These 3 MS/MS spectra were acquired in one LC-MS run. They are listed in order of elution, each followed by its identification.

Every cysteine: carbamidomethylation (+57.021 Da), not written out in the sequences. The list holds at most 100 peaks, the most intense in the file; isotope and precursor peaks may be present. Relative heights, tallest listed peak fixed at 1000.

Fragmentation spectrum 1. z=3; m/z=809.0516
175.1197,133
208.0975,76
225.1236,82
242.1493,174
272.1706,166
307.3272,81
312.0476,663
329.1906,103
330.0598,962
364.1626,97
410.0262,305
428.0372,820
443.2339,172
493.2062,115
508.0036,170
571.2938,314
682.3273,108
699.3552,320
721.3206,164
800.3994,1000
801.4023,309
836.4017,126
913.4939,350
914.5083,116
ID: LQPEHEVEYDGNTLTQQNGPR (prob. 90%)
Monoisotopic mass: 2424.1306 Da
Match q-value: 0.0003
Identified fragments: 175.1197 -> y1 | 225.1236 -> b2-NH3 | 242.1493 -> b2 | 272.1706 -> y2 | 329.1906 -> y3 | 364.1626 -> PEH internal | 443.2339 -> y4 | 493.2062 -> PEHE internal | 571.2938 -> y5 | 682.3273 -> y6-NH3 | 699.3552 -> y6 | 800.3994 -> y7 | 801.4023 -> y7 M+1 | 913.4939 -> y8

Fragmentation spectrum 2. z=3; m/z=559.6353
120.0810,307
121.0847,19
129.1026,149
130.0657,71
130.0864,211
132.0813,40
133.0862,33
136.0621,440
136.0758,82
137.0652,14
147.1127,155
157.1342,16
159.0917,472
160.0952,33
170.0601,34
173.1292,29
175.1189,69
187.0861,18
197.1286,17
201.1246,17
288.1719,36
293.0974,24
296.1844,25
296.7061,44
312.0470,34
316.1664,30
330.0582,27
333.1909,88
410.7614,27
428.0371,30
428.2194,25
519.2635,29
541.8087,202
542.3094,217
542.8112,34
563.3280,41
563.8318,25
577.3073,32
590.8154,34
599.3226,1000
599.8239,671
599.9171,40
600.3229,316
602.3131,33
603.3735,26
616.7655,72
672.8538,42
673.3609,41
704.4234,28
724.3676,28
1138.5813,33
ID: RRPPITVFDDFWK (prob. 90%)
Monoisotopic mass: 1675.8835 Da
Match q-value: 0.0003
Identified fragments: 120.0810 -> imm(F) | 121.0847 -> imm(F) M+1 | 129.1026 -> y1-H2O | 130.0864 -> y1-NH3 | 147.1127 -> y1 | 159.0917 -> imm(W) | 160.0952 -> imm(W) M+1 | 173.1292 -> TV-CO internal | 201.1246 -> TV internal | 296.1844 -> b2-NH3 | 316.1664 -> y2-NH3 | 333.1909 -> y2 | 410.7614 -> b7++ | 541.8087 -> b9++ | 542.3094 -> b9++ M+1 | 542.8112 -> b9++ M+2 | 599.3226 -> b10++ | 599.8239 -> b10++ M+1 | 600.3229 -> b10++ M+2 | 603.3735 -> b5-NH3 | 672.8538 -> b11++ | 673.3609 -> b11++ M+1 | 704.4234 -> b6-NH3

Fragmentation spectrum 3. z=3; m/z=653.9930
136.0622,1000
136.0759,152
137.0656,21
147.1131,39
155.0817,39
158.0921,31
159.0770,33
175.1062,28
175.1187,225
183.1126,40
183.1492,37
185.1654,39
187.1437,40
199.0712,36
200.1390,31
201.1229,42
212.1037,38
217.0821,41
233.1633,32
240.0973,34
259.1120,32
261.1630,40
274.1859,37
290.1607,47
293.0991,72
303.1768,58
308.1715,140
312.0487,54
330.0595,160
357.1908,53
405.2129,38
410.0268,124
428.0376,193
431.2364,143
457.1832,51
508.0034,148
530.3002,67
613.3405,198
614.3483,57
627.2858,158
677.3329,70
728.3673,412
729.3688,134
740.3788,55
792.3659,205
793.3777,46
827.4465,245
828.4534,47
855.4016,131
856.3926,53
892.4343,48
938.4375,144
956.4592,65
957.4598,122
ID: GLHFGDIDTLVDM[Oxidation]VQQR (prob. 99%)
Monoisotopic mass: 1958.9520 Da
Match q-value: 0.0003
Identified fragments: 158.0921 -> y1-NH3 | 175.1187 -> y1 | 290.1607 -> b3-H2O | 303.1768 -> y2 | 308.1715 -> b3 | 431.2364 -> y3 | 457.1832 -> HFGD internal | 530.3002 -> y4 | 613.3405 -> y5-CH4SO | 614.3483 -> y5-CH4SO M+1 | 627.2858 -> b6 | 677.3329 -> y5 | 728.3673 -> y6-CH4SO | 729.3688 -> y6-CH4SO M+1 | 740.3788 -> b7 | 792.3659 -> y6 | 855.4016 -> b8 | 938.4375 -> b9-H2O | 956.4592 -> b9

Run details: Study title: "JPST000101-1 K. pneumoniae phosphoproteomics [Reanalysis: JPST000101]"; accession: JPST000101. Sample species: Klebsiella pneumoniae. Sample conditions: extract: phosphopeptide enrichment. The protein sample was treated with trypsin for digestion. Mass spectrometer used: TripleTOF 5600.